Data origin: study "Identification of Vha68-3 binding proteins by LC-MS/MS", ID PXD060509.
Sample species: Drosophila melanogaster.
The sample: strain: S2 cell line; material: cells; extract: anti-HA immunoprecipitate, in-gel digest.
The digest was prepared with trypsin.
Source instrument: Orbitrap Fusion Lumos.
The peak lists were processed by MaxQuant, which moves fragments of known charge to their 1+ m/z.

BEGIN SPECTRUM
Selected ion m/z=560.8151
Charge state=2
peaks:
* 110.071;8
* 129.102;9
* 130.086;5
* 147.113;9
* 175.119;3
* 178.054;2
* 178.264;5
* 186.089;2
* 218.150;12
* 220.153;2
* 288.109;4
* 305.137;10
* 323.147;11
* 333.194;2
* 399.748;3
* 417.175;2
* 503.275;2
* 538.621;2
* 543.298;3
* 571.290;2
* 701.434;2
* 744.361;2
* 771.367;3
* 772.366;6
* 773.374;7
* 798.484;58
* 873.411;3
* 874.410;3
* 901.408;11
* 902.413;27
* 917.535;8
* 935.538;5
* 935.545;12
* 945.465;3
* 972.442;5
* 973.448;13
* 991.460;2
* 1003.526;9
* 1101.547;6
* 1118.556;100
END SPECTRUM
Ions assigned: 175.119 is y1 +R, 701.434 is y6, 798.484 is y7 +P, 399.748 is y7 2+, 935.545 is y8 +H, 186.089 is b2 +GQ, 323.147 is b3 +H, 917.535 is y8-H2O, 305.137 is b3-H2O, 110.071 is H immonium
ID: GQHPNIVTVR (fairly confident, 90%)
Modified residues: none
Formula: C48H81N17O14
Theoretical neutral mass: 1119.6149 Da
Precursor mass error: +0.7 ppm
Explained intensity: 31%
Bonds covered: 4 of 9
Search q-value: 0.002
Source protein: Serine/threonine-protein kinase PITSLRE (Pitslre, Q9VPC0)
Location: 612-621
Observed mass: 1119.616 Da